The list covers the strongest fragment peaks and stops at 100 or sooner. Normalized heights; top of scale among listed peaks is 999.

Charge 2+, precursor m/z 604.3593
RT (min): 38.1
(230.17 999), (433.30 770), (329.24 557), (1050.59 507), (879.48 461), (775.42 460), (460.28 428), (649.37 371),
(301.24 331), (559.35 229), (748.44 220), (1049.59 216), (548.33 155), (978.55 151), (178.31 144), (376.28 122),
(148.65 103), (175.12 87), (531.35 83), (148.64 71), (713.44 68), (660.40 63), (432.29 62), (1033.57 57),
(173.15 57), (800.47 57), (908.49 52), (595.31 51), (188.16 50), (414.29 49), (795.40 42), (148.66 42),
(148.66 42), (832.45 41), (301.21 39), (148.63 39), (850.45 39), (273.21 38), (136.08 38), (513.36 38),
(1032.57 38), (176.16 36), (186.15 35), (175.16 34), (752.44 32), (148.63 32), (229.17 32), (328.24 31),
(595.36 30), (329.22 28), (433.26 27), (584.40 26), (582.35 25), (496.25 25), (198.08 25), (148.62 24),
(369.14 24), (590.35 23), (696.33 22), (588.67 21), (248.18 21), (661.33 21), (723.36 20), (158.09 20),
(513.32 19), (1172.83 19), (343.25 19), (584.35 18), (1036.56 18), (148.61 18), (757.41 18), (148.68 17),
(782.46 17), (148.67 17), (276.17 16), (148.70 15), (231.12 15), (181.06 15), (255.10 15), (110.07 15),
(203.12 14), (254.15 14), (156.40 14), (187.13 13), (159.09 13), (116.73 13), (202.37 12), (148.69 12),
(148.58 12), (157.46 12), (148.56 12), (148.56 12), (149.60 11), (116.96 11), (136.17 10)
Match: (tmt)-VMVTDGK(tmt)
Estimated probability: 0.99
Intensity explained: 64%
Bonds covered: 6 of 6
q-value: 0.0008
Order taken from the database: none
Peaks accounted for: 203.12 [int MV-CO], 230.17 [whole tag], 231.12 [int MV], 301.24 [a_1], 329.24 [b_1], 376.28 [y_1], 432.29 [a_2], 433.30 [y_2], 460.28 [b_2], 531.35 [a_3], 548.33 [y_3], 559.35 [b_3], 595.36 [precursor-H2O++], 649.37 [y_4], 660.40 [b_4], 748.44 [y_5], 757.41 [b_5-H2O], 775.42 [b_5], 832.45 [b_6], 879.48 [y_6]
Likely also present: (tmt)-AIVAESYAR, charge 2, m/z 604.85; its peaks: 175.12 [y_1], 414.29 [b_2], 496.25 [y_4], 513.36 [b_3], 584.40 [b_4], 696.33 [y_6], 713.44 [b_5], 795.40 [y_7], 800.47 [b_6], 908.49 [y_8]

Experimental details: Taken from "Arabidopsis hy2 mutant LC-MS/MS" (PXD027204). The analysed material came from Arabidopsis thaliana. Conditions of this sample: strain: Col-4; material: seedlings; genotype: wild type; medium: half-strength Murashige and Skoog, 1% sucrose, agar; fraction: 5. The protein sample was treated with trypsin for digestion. Setup: Orbitrap Fusion Lumos, HCD.